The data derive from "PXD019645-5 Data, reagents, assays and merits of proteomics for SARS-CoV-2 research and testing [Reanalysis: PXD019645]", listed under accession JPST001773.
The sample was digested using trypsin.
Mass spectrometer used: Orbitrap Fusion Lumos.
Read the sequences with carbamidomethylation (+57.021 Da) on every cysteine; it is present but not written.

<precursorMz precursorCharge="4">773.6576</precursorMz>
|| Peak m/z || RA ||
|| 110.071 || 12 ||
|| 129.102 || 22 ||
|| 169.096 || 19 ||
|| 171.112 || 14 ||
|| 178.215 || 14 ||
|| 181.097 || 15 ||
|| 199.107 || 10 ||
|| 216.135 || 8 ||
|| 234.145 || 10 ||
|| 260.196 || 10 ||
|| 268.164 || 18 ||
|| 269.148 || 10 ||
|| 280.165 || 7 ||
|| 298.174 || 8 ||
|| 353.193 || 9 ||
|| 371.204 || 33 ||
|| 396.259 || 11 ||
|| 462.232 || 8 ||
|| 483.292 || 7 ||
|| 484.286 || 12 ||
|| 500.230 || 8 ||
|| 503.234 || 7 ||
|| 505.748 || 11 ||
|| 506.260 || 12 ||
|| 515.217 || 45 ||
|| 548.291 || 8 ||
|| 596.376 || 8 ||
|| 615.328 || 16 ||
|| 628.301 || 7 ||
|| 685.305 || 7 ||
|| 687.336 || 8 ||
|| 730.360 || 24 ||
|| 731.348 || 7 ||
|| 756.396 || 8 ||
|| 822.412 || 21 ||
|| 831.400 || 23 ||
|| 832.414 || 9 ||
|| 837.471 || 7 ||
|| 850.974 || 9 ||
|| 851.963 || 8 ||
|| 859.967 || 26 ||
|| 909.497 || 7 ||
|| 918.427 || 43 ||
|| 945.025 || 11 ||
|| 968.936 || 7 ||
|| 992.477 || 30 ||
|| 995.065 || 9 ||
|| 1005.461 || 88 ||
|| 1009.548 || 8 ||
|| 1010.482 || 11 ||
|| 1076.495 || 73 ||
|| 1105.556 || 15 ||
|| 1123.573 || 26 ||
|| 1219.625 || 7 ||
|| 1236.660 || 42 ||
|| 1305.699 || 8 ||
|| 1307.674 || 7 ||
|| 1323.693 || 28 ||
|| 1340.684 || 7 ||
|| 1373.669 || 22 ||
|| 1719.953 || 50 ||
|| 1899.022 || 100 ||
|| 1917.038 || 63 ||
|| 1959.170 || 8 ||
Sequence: QDDRPPLTSLLSKPAVPTVASSTDMLHSK (prob. 99%)
PTMs: none | Elemental formula: C133H223N37O45S | Intensity explained: 80% | Cleavages seen: 18 of 28 | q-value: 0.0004 | Order not shown by the fragments: Q1-R4, P5-L7, K13-V16, P17-T18, S28-K29
Annotation: b18-H2O (1899.022), y9 (1005.461), y10 (1076.495), b18 (1917.038), b4 (515.217), y8 (918.427), b11 (1236.660), y3 (371.204), b9-H2O (992.477), b12 (1323.693), b10 (1123.573), b16 2+ (859.967), y6 (730.360), y7 (831.400), y1-H2O (129.102), y13 (1373.669), b7 (822.412), internal PA (169.096), internal PAV (268.164), y5 (615.328), internal PT-H2O (181.097), b10-H2O (1105.556), internal AV (171.112), immonium H (110.071), y4 (484.286), b9 (1010.482), b9 2+ (505.748), internal KPAV (396.259), y2 (234.145), internal PT (199.107), b16-H2O 2+ (850.974), y3-H2O (353.193), y2-H2O (216.135), y13 2+ (687.336), b8 2+ (462.232), b12-H2O (1305.699), internal VPT (298.174), b11-NH3 (1219.625), internal VPT-H2O (280.165), y9 2+ (503.234)